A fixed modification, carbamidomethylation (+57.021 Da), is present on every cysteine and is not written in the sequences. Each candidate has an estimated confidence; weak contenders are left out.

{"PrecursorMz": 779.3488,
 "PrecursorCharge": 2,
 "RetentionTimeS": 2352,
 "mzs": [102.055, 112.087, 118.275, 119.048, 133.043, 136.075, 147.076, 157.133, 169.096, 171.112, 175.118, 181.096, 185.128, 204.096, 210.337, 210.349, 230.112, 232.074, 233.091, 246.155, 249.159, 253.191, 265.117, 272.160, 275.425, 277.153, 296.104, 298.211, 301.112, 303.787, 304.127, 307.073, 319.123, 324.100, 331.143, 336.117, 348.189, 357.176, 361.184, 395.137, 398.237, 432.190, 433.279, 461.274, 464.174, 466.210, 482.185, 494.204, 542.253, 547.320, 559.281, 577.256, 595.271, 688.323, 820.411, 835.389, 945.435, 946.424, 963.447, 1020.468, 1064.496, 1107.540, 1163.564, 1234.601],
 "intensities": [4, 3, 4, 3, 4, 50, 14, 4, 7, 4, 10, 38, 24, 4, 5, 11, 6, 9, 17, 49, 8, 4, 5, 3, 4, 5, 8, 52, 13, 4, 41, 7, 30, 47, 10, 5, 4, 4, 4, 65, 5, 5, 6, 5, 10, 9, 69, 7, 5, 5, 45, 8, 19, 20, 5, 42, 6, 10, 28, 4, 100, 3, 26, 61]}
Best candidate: YCAVTQFEPTDAR
Est. probability: 99%
Mods: only the fixed ones
Molecular formula: C67H100N18O23S
Error: -6.3 ppm
Backbone bonds with an ion: 10 of 12
Order taken from the database: Y1-C2, P9-T10
Fragment assignments: 1064.496 (y9), 395.137 (b3), 1234.601 (y11), 136.075 (immonium Y), 246.155 (y2), 324.100 (b2), 559.281 (y5), 835.389 (y7), 963.447 (y8), 1163.564 (y10), 688.323 (y6), 331.143 (int(CAV)), 946.424 (y8-NH3), 175.118 (y1), 466.210 (a4), 232.074 (int(CA)), 296.104 (a2), 494.204 (b4), 230.112 (int(TQ)), 945.435 (y8-H2O), 542.253 (y5-NH3), 432.190 (int(CAVT)), 133.043 (immonium C(cam)), 171.112 (int(AV)), 361.184 (y3), 102.055 (immonium E), 272.160 (int(AVT)), 112.087 (immonium R-NH3)

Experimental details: Species of origin: Actinia fragacea. Digestion protease: trypsin. Mass spectrometer: Q Exactive HF. Fragmentation method: HCD.